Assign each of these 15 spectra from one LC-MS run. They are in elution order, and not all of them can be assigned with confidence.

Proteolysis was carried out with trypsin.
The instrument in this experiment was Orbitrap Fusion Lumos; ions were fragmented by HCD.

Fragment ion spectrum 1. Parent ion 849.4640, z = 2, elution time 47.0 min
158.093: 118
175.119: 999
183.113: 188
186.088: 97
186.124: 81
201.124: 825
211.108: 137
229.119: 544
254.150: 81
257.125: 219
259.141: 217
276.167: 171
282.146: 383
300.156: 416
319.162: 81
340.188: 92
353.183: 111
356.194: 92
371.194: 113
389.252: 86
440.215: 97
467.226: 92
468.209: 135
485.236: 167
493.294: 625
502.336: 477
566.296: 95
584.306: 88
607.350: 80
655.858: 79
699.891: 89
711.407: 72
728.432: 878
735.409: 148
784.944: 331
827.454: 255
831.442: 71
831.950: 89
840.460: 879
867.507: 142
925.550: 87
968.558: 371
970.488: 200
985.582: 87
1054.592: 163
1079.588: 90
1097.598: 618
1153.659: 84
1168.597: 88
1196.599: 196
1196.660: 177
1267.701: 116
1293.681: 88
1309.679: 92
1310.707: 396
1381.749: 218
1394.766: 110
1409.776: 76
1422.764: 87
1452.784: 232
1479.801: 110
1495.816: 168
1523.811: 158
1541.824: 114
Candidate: EVAANVETRPELITR [very high, 99%]
Error: +1.6 ppm
Interpreted peaks: 175.119: y1 | 840.460: precursor-H2O²⁺ | 728.432: y6 | 201.124: a2 | 493.294: y8²⁺ | 1097.598: y9-NH3 | 229.119: b2 | 502.336: y4 | 300.156: b3 | 1310.707: y11-NH3 | 282.146: b3-H2O | 968.558: y8-NH3 | 784.944: y14²⁺ | 1452.784: y13-NH3 | 257.125: internal-AAN | 1381.749: y12-NH3 | 259.141: y2-NH3 | 1196.599: b11 | 1196.660: y10-NH3 | 276.167: y2 | 1495.816: a14 | 485.236: b5 | 1523.811: b14 | 735.409: y13²⁺ | 867.507: y7-NH3 | 211.108: b2-H2O | 468.209: b5-NH3 | 158.093: y1-NH3 | 371.194: b4 | 353.183: b4-H2O | 1394.766: a13 | 186.088: internal-AN | 566.296: b6-H2O | 467.226: b5-H2O | 356.194: internal-VAAN | 340.188: internal-PEL | 1309.679: b12 | 699.891: y12²⁺ | 1168.597: a11 | 584.306: b6 | 985.582: y8 | 1422.764: b13 | 389.252: y3 | 607.350: y10²⁺ | 655.858: y11-NH3²⁺ | 711.407: y6-NH3

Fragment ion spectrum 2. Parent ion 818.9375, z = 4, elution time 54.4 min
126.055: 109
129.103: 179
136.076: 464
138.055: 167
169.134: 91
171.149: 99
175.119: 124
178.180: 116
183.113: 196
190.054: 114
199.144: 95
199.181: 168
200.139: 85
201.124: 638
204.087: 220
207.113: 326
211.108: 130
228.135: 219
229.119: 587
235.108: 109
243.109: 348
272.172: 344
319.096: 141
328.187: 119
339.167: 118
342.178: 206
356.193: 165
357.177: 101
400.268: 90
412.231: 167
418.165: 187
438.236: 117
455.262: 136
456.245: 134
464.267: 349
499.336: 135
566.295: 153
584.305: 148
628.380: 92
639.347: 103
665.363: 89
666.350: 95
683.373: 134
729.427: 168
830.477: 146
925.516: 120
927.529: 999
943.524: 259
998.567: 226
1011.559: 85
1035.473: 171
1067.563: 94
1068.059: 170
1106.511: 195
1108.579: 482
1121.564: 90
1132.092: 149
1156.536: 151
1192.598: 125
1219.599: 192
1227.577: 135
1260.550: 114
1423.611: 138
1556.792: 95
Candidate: EVINQVVEVGAP(+15.99)VTHKGDESGLAPTTEVKPR [low, 55%]; else EVINQVVEVGAPVTH(+15.99)KGDESGLAPTTEVKPR [very low, 15%]; else anything else [very low, 30%]
Same sequence; the site is what is uncertain.
Interpreted peaks for the leading candidate: 927.529: y8 | 201.124: a2 | 229.119: b2 | 464.267: y8²⁺ | 243.109: internal-NQ | 272.172: y2 | 998.567: y9 | 228.135: internal-IN | 342.178: internal-NQV | 1068.059: y20²⁺ | 729.427: y6 | 356.193: internal-INQ | 566.295: b5-H2O | 1132.092: y22²⁺ | 584.305: b5 | 830.477: y7 | 455.262: y8-H2O²⁺ | 499.336: y4 | 683.373: b6 | 456.245: b4 | 211.108: b2-H2O | 175.119: y1 | 328.187: internal-VVE | 438.236: b4-H2O | 357.177: internal-EVGA | 171.149: internal-VV-CO | 666.350: b6-NH3 | 1556.792: y15 | 199.144: internal-VV | 628.380: y5 | 400.268: y3 | 665.363: b6-H2O | 200.139: internal-IN-CO

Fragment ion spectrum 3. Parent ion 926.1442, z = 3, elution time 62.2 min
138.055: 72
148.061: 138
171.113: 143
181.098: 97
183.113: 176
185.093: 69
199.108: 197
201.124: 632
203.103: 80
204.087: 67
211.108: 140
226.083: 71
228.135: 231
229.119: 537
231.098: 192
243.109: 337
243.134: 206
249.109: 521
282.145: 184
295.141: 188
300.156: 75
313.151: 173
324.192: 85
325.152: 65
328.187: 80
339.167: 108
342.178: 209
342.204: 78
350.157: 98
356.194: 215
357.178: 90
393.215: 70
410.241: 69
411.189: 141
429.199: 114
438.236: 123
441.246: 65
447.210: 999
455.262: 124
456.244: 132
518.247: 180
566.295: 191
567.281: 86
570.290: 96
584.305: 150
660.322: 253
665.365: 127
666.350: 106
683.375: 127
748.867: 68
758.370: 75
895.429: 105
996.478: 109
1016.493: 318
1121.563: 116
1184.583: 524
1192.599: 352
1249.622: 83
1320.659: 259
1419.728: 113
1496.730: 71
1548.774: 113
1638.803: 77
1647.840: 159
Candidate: EVINQVVEVGAPVTHKGDESGLAPTTE [high, 90%]
Error: +6.5 ppm
Interpreted peaks: 447.210: y4 | 201.124: a2 | 229.119: b2 | 249.109: y2 | 243.109: internal-NQ | 228.135: internal-IN | 356.194: internal-INQ | 342.178: internal-NQV | 199.108: internal-PT | 231.098: y2-H2O | 566.295: b5-H2O | 282.145: internal-PTT-H2O | 518.247: y5 | 584.305: b5 | 171.113: internal-GL | 211.108: b2-H2O | 148.061: y1 | 456.244: b4 | 683.375: b6 | 665.365: b6-H2O | 455.262: internal-VINQ | 438.236: b4-H2O | 429.199: y4-H2O | 666.350: b6-NH3 | 350.157: y3 | 181.098: internal-PT-H2O | 357.178: internal-EVGA | 567.281: b5-NH3 | 324.192: b3-H2O | 203.103: internal-TT | 328.187: internal-VVE | 342.204: b3 | 1638.803: y16 | 300.156: internal-PTT | 185.093: internal-TT-H2O | 441.246: internal-NQVV

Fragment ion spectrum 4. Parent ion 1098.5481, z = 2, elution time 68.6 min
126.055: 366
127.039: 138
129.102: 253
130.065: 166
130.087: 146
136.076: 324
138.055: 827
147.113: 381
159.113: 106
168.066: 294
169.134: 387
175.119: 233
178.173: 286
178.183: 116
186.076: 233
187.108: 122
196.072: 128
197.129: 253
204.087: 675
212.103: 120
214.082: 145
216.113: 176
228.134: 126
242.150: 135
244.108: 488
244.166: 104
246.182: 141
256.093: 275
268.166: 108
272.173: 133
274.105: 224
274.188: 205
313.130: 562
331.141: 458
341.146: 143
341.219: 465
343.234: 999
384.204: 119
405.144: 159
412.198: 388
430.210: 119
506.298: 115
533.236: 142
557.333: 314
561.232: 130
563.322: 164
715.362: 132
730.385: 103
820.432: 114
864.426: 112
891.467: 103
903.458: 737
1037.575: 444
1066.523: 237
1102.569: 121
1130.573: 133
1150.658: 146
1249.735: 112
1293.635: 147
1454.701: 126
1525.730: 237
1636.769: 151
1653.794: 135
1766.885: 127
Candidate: GWSVLQAD(-18.01)KYYPNEGYPVK [moderate, 80%]; else anything else [very low, 20%]
Interpreted peaks: 343.234: y3 | 903.458: y8 | 313.130: b3-H2O | 244.108: b2 | 341.219: internal-VLQ | 331.141: b3 | 412.198: b4-H2O | 169.134: internal-PV-CO | 147.113: y1 | 136.076: imm(Y) | 129.102: y1-H2O | 197.129: internal-PV | 1066.523: y9 | 1525.730: y13 | 216.113: a2 | 563.322: y5 | 1636.769: y14-NH3 | 1293.635: b11 | 130.087: y1-NH3 | 341.146: internal-PNE | 246.182: y2 | 242.150: internal-LQ | 1653.794: y14 | 1130.573: b10 | 561.232: internal-PNEGY | 1766.885: y15 | 1454.701: y12 | 187.108: internal-SV | 1102.569: a10 | 212.103: internal-PN | 430.210: b4 | 506.298: y4 | 159.113: internal-SV-CO

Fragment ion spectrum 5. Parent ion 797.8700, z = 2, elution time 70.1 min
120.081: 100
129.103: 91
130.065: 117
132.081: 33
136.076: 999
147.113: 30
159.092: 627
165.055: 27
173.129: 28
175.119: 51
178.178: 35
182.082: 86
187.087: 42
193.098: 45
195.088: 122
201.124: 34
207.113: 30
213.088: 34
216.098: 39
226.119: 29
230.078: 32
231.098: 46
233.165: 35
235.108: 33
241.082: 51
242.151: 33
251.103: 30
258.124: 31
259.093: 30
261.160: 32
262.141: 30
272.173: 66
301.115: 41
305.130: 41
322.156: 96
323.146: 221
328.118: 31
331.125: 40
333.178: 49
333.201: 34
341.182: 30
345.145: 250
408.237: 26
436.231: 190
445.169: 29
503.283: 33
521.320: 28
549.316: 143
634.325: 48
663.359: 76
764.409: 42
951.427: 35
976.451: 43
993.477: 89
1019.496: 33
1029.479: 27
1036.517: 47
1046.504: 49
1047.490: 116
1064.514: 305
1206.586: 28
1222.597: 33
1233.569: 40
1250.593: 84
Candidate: GHQILNTNDAWYY [very high, 99%]
Error: +2.7 ppm
Interpreted peaks: 136.076: imm(Y) | 159.092: imm(W) | 1064.514: b10 | 345.145: y2 | 323.146: b3 | 436.231: b4 | 549.316: b5 | 195.088: b2 | 1047.490: b10-NH3 | 993.477: b9 | 182.082: y1 | 1250.593: b11 | 663.359: b6 | 1046.504: b10-H2O | 1036.517: a10 | 976.451: b9-NH3 | 764.409: b7 | 301.115: internal-NDA | 1233.569: b11-NH3 | 331.125: internal-TND | 216.098: internal-NT | 242.151: internal-QI | 1222.597: a11 | 230.078: internal-ND | 258.124: internal-AW | 445.169: internal-NTND | 521.320: a5 | 408.237: a4

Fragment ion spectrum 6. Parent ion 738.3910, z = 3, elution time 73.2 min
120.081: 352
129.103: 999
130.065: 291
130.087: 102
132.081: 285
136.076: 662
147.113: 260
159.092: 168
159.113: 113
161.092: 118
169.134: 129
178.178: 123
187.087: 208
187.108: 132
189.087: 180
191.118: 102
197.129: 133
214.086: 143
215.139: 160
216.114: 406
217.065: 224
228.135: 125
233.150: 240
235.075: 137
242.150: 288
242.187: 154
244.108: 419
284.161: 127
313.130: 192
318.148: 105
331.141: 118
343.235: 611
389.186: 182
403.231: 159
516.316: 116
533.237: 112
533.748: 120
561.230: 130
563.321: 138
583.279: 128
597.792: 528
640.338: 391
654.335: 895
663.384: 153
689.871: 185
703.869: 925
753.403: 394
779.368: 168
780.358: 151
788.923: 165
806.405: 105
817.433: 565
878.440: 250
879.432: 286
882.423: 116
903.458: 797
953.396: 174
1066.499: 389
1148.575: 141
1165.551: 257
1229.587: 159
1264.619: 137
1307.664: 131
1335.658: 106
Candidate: KLPETGTHDSAGLVVAGLM(+15.99)STL [high, 90%]
Error: +4.6 ppm
Interpreted peaks: 703.869: b14²⁺ | 654.335: b13²⁺ | 817.433: b17²⁺ | 597.792: b12²⁺ | 753.403: b15²⁺ | 242.150: internal-AGL | 233.150: y2 | 389.186: internal-AGLM(+15.99) | 788.923: b16²⁺ | 215.139: y2-H2O | 242.187: b2 | 1307.664: b13 | 228.135: internal-VAG | 318.148: internal-GLM(+15.99)

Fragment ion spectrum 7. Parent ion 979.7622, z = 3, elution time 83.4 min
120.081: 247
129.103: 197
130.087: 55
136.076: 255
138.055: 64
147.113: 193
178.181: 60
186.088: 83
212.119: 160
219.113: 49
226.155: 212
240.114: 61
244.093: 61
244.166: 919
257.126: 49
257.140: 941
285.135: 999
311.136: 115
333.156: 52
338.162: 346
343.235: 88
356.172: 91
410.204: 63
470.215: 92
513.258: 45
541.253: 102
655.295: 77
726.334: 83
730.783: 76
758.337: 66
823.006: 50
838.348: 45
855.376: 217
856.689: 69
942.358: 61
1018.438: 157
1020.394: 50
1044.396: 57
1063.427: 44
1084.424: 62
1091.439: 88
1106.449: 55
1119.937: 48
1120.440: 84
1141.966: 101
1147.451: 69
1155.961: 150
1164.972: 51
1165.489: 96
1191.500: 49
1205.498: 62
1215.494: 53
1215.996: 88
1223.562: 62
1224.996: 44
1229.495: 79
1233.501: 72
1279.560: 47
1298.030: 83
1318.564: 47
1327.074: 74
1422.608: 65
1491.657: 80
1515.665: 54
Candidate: HFANANAEYFAADYESAEQALNEVPK with a calcium ion in place of two protons (+37.947 Da); the site is not settled [high, 90%]
Interpreted peaks: 285.135: b2 | 257.140: a2 | 244.166: y2 | 338.162: b3-H2O | 136.076: imm(Y) | 120.081: imm(F) | 855.376: b8 | 226.155: y2-H2O | 129.103: y1-H2O | 147.113: y1 | 1018.438: b9 | 541.253: b5 | 470.215: b4 | 356.172: b3 | 343.235: y3 | 1120.440: b20²⁺ 13C | 726.334: b7 | 1298.030: b23²⁺ | 186.088: internal-AN | 655.295: b6 | 1327.074: y24²⁺ | 1233.501: b22²⁺ | 758.337: y13²⁺ | 1422.608: b13 | 1223.562: y11 | 1084.424: b19²⁺ | 244.093: internal-NE | 130.087: y1-NH3 | 1515.665: y13 | 333.156: internal-FAN | 1020.394: b18²⁺ | 219.113: internal-FA | 257.126: internal-ANA | 1119.937: b20²⁺ | 1318.564: y24-NH3²⁺ | 838.348: b8-NH3 | 513.258: a5 | 1224.996: b22-NH3²⁺

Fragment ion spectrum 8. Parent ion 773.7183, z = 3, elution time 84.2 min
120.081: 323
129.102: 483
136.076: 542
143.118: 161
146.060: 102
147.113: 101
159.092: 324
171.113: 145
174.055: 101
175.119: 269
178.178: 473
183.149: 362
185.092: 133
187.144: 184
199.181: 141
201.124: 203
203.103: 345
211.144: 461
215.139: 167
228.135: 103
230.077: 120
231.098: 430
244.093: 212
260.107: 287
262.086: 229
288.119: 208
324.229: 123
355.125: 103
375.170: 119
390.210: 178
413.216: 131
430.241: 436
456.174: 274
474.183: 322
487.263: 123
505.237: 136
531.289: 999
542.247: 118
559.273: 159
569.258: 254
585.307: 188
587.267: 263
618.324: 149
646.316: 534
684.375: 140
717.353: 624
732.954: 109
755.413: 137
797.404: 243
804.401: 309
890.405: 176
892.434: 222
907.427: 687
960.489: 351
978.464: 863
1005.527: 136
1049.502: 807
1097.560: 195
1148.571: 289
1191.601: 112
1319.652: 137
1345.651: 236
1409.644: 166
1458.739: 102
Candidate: TEGADIPIIGGM(+15.99)VAAW(+3.99)ADTPSAR [high, 90%]
Error: +5.1 ppm
Interpreted peaks: 531.289: y5 | 978.464: y9 | 1049.502: y10 | 907.427: y8 | 717.353: y7 | 646.316: y6 | 211.144: internal-IP | 430.241: y4 | 231.098: b2 | 183.149: internal-IP-CO | 203.103: a2 | 159.092: imm(W) | 474.183: b5 | 1148.571: y11 | 456.174: b5-H2O | 175.119: y1 | 587.267: b6 | 569.258: b6-H2O | 797.404: b8 | 1345.651: y14-CH4SO | 262.086: internal-GGM(+15.99) | 244.093: internal-GAD | 288.119: b3 | 585.307: internal-PIIGGM(+15.99) | 890.405: y8-NH3 | 1409.644: y14 | 143.118: internal-IG-CO | 559.273: a6 | 171.113: internal-IG | 185.092: internal-PS | 413.216: y4-NH3 | 324.229: internal-IPI | 375.170: internal-IGGM(+15.99) | 228.135: internal-IGG | 1458.739: y15-CH4SO

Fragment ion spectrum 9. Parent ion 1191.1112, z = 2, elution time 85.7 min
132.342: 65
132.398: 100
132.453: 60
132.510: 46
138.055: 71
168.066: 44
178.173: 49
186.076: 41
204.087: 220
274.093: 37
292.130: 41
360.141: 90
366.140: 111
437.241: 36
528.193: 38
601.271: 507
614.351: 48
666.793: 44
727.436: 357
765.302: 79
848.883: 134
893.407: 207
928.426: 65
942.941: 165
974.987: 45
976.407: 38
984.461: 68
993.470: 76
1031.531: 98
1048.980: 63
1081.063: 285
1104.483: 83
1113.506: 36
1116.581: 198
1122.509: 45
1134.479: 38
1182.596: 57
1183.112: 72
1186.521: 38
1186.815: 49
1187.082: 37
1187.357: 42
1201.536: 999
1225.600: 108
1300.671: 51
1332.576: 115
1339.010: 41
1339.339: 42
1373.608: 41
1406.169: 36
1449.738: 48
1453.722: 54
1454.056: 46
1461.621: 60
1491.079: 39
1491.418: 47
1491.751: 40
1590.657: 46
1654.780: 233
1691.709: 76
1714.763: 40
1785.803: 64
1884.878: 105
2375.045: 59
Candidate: SKDIGLIPAINSPGHMDAMLVAM [moderate, 70%]; else anything else [very low, 30%]
Interpreted peaks: 727.436: b7 | 1081.063: b21²⁺ | 1654.780: y16 | 1116.581: b22²⁺ | 1031.531: b20²⁺ | 1182.596: precursor-NH3²⁺ | 614.351: b6 | 974.987: b19²⁺ | 1373.608: y13

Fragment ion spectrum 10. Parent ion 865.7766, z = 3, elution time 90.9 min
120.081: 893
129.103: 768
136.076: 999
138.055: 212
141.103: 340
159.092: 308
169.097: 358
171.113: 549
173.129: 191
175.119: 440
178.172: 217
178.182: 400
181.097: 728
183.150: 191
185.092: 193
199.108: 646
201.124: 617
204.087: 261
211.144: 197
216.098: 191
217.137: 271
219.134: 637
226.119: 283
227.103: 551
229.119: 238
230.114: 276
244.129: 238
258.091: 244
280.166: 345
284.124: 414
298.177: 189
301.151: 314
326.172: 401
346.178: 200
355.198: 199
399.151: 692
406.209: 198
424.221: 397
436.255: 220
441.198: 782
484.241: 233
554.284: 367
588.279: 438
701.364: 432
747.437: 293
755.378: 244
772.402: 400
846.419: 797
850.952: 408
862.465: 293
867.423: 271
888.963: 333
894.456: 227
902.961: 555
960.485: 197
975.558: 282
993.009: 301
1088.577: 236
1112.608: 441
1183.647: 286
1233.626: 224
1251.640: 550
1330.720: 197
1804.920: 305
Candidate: TPFNQLASTKYPEVDLPTVGSMLS [high, 90%]
Error: +5.5 ppm
Interpreted peaks: 136.076: imm(Y) | 120.081: imm(F) | 846.419: b15²⁺ | 441.198: internal-PEVD | 181.097: b2-H2O | 199.108: b2 | 219.134: y2 | 201.124: y2-H2O | 902.961: b16²⁺ | 227.103: internal-PE | 1251.640: b11 | 171.113: a2 | 588.279: b5 | 701.364: b6 | 326.172: internal-PEV | 772.402: b7 | 554.284: internal-PEVDL | 280.166: internal-PTV-H2O | 1804.920: b16 | 993.009: b18-H2O²⁺ | 226.119: internal-VGS-H2O | 755.378: b7-NH3 | 229.119: internal-EV | 244.129: internal-VGS | 1088.577: b10 | 894.456: b16-NH3²⁺ | 1233.626: b11-H2O | 346.178: b3 | 355.198: internal-PTVG | 960.485: b9 | 211.144: internal-LP | 183.150: internal-LP-CO | 298.177: internal-PTV

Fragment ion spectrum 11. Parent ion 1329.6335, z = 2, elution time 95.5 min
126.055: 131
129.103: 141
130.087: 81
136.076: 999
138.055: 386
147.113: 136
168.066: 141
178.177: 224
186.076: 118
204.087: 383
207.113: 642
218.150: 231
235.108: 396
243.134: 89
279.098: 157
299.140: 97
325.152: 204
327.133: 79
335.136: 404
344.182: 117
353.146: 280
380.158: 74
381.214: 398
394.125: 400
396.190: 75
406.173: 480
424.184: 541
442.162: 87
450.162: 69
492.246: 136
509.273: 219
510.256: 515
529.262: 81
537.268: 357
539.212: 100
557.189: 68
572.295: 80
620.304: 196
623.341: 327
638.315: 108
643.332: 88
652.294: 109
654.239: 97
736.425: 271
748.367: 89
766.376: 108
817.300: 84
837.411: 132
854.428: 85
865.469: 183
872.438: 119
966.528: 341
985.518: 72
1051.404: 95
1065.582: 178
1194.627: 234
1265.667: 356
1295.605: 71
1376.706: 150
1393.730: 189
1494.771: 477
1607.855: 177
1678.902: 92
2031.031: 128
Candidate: AYYDDPN(-17.03)GTALTQAEVTELIEYAK [moderate, 70%]; else anything else [very low, 30%]
Interpreted peaks: 136.076: imm(Y) | 207.113: a2 | 424.184: internal-PN(-17.03)GTA | 510.256: y4 | 1494.771: y13 | 394.125: internal-YDD | 381.214: y3 | 235.108: b2 | 537.268: internal-PN(-17.03)GTAL | 1265.667: y11 | 623.341: y5 | 353.146: internal-PN(-17.03)GT | 736.425: y6 | 1194.627: y10 | 218.150: y2 | 1393.730: y12 | 865.469: y7 | 1065.582: y9 | 1607.855: y14 | 279.098: internal-YD | 1376.706: y12-NH3 | 129.103: y1-H2O | 147.113: y1 | 492.246: y4-H2O | 2031.031: y19 | 344.182: internal-TEL | 299.140: internal-YY-CO | 1051.404: b10 | 1678.902: y15 | 243.134: internal-EL | 442.162: internal-YYD | 130.087: y1-NH3 | 327.133: internal-YY | 380.158: b3-H2O | 557.189: internal-YYDD

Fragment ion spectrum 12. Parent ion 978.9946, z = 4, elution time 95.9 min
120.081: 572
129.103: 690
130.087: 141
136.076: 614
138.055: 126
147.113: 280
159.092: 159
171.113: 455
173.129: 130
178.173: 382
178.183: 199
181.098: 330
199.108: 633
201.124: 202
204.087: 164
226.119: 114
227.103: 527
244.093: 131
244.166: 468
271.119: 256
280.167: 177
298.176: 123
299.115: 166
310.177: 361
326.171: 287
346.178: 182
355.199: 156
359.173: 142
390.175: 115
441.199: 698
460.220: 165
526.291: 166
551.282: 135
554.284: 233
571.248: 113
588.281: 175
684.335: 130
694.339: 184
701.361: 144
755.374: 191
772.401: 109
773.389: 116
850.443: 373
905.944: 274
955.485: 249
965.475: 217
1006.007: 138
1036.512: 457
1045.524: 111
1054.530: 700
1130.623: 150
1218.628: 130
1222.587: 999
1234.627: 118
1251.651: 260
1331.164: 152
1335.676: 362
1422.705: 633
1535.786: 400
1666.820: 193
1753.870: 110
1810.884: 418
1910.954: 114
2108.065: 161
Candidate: TPFNQLASTKYPEVDLPTVGSMLSIWADRPSAEYK isolated at M+1 [high, 90%]
Interpreted peaks: 1222.587: y10 | 1054.530: y19²⁺ | 441.199: internal-PEVD | 129.103: y1-H2O | 199.108: b2 | 1422.705: y12 | 136.076: imm(Y) | 120.081: imm(F) | 227.103: internal-PE | 1036.512: y9 | 171.113: a2 | 1810.884: y16 | 1535.786: y13 | 850.443: y7 | 1335.676: y11 | 310.177: y2 | 181.098: b2-H2O | 326.171: internal-PEV | 147.113: y1 | 905.944: y16²⁺ | 1251.651: b11 | 955.485: y17²⁺ | 554.284: internal-PEVDL | 965.475: y8 | 201.124: internal-TV | 1666.820: y14 | 755.374: b7-NH3 | 694.339: y6 | 346.178: b3 | 280.167: internal-PTV-H2O | 588.281: b5 | 460.220: b4 | 2108.065: y19 | 159.092: imm(W) | 355.199: internal-PTVG | 1331.164: y24²⁺ | 701.361: b6 | 359.173: internal-PFN | 130.087: y1-NH3 | 1006.007: y18²⁺ | 173.129: internal-TV-CO | 684.335: b6-NH3 | 298.176: internal-PTV | 1234.627: b11-NH3 | 571.248: b5-NH3 | 1045.524: y19-H2O²⁺ | 1753.870: y15 | 772.401: b7

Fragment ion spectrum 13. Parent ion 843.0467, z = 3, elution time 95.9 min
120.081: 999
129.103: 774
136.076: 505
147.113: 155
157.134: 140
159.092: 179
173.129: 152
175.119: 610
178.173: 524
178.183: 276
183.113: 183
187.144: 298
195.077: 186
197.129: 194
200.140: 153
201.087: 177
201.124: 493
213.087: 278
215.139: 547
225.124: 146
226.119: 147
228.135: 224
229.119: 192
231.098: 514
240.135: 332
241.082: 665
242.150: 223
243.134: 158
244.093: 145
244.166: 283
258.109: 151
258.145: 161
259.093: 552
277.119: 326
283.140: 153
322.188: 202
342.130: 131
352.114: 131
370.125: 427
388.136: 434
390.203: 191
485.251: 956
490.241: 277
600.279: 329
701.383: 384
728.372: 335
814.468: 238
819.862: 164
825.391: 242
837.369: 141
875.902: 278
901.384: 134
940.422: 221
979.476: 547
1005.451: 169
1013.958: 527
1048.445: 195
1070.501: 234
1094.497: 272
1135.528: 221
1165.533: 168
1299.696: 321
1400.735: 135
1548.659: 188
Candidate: EEEIFELMTAFADHNKDYFR + a sodium ion in place of a proton (+21.982 Da) (site open) [high, 90%]
Interpreted peaks: 120.081: imm(F) | 485.251: y3 | 241.082: b2-H2O | 175.119: y1 | 259.093: b2 | 979.476: y7 | 215.139: internal-EI-CO | 1013.958: y16²⁺ | 231.098: a2 | 136.076: imm(Y) | 388.136: b3 | 370.125: b3-H2O | 728.372: y5 | 600.279: y4 | 490.241: y7²⁺ | 1094.497: y8 | 825.391: y6-NH3 | 1070.501: y17²⁺ | 940.422: y15²⁺ | 322.188: y2 | 390.203: internal-EIF | 1548.659: b13 | 1005.451: y16-NH3²⁺ | 1165.533: y9 | 243.134: internal-EI | 225.124: internal-EI-H2O | 837.369: precursor-NH3³⁺

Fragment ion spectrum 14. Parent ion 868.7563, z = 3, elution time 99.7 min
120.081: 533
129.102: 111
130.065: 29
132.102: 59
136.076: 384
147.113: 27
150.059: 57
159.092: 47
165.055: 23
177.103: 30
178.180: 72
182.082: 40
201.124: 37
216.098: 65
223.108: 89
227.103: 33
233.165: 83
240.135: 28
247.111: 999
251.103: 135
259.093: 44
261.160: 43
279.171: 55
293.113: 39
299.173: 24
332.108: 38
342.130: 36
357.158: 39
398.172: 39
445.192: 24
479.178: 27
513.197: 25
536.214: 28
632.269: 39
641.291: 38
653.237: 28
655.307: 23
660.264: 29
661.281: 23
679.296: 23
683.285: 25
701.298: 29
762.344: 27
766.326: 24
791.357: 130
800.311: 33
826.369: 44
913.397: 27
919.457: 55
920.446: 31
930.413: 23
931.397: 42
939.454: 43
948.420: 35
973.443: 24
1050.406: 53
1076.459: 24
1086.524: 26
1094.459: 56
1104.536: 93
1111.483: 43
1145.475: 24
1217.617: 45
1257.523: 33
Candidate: FLNTNGDWYYILGQKPEDGGGFL [high, 90%]
Error: +5.3 ppm
Interpreted peaks: 120.081: imm(F) | 136.076: imm(Y) | 791.357: y8 | 1104.536: y11 | 233.165: a2 | 216.098: internal-NT | 132.102: y1 | 1094.459: b9-NH3 | 279.171: y2 | 919.457: y9 | 159.092: imm(W) | 1217.617: y12 | 261.160: b2 | 1111.483: b9 | 931.397: b8-NH3 | 342.130: internal-PED | 948.420: b8 | 227.103: internal-PE | 1257.523: b10-NH3 | 762.344: b7 | 1086.524: y11-H2O | 513.197: internal-PEDGGG | 299.173: internal-LGQ | 930.413: b8-H2O

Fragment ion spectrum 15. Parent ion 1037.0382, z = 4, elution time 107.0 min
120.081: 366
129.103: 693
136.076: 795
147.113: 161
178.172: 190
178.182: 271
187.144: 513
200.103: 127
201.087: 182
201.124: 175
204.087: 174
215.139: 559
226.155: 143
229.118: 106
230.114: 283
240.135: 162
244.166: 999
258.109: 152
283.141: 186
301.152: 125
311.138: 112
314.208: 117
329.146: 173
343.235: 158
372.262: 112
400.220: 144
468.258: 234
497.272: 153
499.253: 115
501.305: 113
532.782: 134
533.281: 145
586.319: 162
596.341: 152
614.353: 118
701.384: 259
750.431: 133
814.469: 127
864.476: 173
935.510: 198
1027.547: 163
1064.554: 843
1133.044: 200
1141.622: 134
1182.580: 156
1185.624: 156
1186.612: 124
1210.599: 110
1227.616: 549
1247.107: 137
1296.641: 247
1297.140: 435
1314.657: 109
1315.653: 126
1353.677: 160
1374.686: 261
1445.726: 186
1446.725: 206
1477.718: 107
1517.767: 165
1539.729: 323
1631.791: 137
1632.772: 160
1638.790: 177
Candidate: TLVNSVVAQEAVTQIVEVGTMVTHVGDEN(-17.03)GQAAIAEEKPK [very low, 35%]; else anything else [moderate, 65%]
Interpreted peaks: 244.166: y2 | 129.103: y1-H2O | 215.139: b2 | 187.144: a2 | 1297.140: y25²⁺ 13C | 1539.729: y15 | 701.384: y6 | 1296.641: y25²⁺ | 1133.044: y22²⁺ | 1445.726: b28-NH3²⁺ | 283.141: internal-VNS-H2O | 1638.790: y16 | 329.146: internal-AQE | 147.113: y1 | 1182.580: y23²⁺ | 497.272: b5-H2O | 596.341: b6-H2O | 400.220: internal-VNSV | 226.155: y2-H2O | 1247.107: y24²⁺ | 1141.622: y11 | 814.469: y7 | 301.152: internal-VNS | 614.353: b6 | 314.208: b3 | 501.305: y4 | 372.262: y3 | 311.138: internal-AQE-H2O